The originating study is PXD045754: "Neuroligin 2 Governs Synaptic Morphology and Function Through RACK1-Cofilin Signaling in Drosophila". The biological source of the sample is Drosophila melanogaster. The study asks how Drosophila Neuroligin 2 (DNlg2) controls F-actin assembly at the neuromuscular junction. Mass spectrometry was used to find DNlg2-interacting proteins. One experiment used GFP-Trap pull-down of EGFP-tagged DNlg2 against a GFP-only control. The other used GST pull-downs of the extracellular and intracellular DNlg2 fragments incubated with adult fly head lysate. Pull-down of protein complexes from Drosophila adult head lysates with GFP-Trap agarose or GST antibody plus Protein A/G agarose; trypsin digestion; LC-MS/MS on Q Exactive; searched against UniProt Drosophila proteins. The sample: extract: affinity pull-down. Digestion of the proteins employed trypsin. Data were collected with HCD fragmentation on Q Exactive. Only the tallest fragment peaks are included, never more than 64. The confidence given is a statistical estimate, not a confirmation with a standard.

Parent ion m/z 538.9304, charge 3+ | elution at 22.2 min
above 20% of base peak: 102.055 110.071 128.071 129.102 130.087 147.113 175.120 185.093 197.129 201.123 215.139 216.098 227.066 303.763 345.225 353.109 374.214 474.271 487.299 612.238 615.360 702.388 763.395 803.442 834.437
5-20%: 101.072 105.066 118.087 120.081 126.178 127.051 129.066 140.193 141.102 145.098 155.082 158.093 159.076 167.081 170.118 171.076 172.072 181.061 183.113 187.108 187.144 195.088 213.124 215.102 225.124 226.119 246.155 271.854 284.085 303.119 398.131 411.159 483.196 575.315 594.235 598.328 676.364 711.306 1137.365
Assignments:
101.072  Imm-Q
102.055  Imm-E
110.071  Imm-H
158.093  y1-NH3
175.120  y1
246.155  y2
374.214  y3
483.196  b5
487.299  y4
594.235  b6-H2O
598.328  y5-NH3
612.238  b6
615.360  y5
702.388  y6
711.306  b7
803.442  y7
Sequences that fit:
#1 NSHGSEVTTSQLQAR | high
Modified residues: none
Calculated mass: 1613.7758 Da
Error: -4.0 ppm
Share of listed intensity explained: 31%
Bonds covered: 10 of 14
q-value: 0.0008
Precursor neutral mass: 1613.769 Da
Probably mixed in: EIASTTEAVR, 2+, precursor 538.78. Ions: y3 345.225, y4 474.271, y5 575.315, y6 676.364, y7 763.395, y8 834.437